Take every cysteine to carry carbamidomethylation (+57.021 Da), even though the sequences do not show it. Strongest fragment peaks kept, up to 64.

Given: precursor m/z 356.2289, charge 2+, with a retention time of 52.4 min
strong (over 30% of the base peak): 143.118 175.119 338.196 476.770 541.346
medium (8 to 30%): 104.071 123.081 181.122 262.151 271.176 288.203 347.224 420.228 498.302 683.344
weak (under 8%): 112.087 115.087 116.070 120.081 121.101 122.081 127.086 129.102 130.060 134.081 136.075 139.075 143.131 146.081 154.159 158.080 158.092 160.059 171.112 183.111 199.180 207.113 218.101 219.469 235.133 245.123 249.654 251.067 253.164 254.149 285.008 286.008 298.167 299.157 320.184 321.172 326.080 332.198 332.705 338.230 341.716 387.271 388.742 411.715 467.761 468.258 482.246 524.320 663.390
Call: GLAT(-h2o)VIR (probable)
Calculated monoisotopic mass: 710.4439 Da | Error: -0.9 ppm | Explained intensity: 34% | Cleavages seen: 4 of 6 | Organism: Homo sapiens | Residues whose order the peaks leave open: G1-L2, A3-T4
Peak identities: 112.087 imm. R-NH3, 143.118 a(2), 158.092 y(1)-NH3, 171.112 b(2), 175.119 y(1), 254.149 int. AT(-h2o)V, 271.176 y(5)^2+, 288.203 y(2), 347.224 parent-H2O^2+, 387.271 y(3), 524.320 y(5)-NH3, 541.346 y(5)

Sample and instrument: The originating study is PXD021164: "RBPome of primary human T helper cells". The sample is from Homo sapiens. For digestion, trypsin was used. Peptides were fragmented with HCD and the spectra were recorded on Q Exactive HF.